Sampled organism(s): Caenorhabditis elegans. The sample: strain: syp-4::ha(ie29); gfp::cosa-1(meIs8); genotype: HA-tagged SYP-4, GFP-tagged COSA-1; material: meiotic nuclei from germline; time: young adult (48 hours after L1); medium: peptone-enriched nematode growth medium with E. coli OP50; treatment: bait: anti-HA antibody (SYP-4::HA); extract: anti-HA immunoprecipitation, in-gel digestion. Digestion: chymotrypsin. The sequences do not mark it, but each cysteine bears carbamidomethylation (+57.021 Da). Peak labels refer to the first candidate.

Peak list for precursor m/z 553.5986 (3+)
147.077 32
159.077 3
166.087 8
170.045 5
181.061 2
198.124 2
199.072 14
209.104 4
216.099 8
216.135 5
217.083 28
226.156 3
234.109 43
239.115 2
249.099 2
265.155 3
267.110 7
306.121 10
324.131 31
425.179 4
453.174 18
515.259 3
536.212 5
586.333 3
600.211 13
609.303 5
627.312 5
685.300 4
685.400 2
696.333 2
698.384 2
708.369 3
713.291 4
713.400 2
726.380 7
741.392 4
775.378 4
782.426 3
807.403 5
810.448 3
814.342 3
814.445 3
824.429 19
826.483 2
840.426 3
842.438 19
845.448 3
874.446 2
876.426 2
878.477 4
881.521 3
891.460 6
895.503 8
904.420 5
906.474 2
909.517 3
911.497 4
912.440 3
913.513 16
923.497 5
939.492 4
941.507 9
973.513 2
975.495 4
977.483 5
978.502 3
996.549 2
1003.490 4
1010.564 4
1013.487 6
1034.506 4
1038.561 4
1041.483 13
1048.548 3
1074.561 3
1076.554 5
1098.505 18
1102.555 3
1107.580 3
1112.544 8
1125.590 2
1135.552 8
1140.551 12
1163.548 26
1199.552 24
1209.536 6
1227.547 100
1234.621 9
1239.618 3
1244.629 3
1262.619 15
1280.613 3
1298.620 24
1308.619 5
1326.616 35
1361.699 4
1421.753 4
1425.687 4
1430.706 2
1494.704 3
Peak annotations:
m/z 147.077: y1
m/z 159.077: a2
m/z 209.104: internal-AH
m/z 216.099: y2-H2O
m/z 217.083: y2-NH3
m/z 234.109: y2
m/z 239.115: internal-HE-CO
m/z 249.099: internal-HE-H2O
m/z 267.110: internal-HE
m/z 306.121: b3-H2O
m/z 324.131: b3
m/z 425.179: a4
m/z 453.174: b4
m/z 515.259: y13^3+
m/z 536.212: b5-CH4SO
m/z 600.211: b5
m/z 685.300: a6
m/z 713.291: b6
m/z 814.342: b7
m/z 845.448: y7
m/z 1034.506: b9-CH4SO
m/z 1098.505: b9
m/z 1163.548: b10-CH4SO
m/z 1199.552: a10
m/z 1209.536: b10-H2O
m/z 1227.547: b10
m/z 1262.619: b11-CH4SO
m/z 1298.620: a11
m/z 1326.616: b11
m/z 1425.687: b12
m/z 1494.704: b13-H2O
Sequence: DAHEM(ox)ITQREVVSQ
Conf.: 99%
Elemental formula: C67H111N21O26S
Monoisotopic mass: 1657.7730 Da
Precursor mass error: +0.6 ppm
Explained intensity: 59%
Backbone bonds with an ion: 11 of 13
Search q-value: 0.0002
Source protein: Mitochondrial prohibitin complex protein 1 (phb-1, Q9BKU4)
Location: 138-151
Observed mass: 1657.774 Da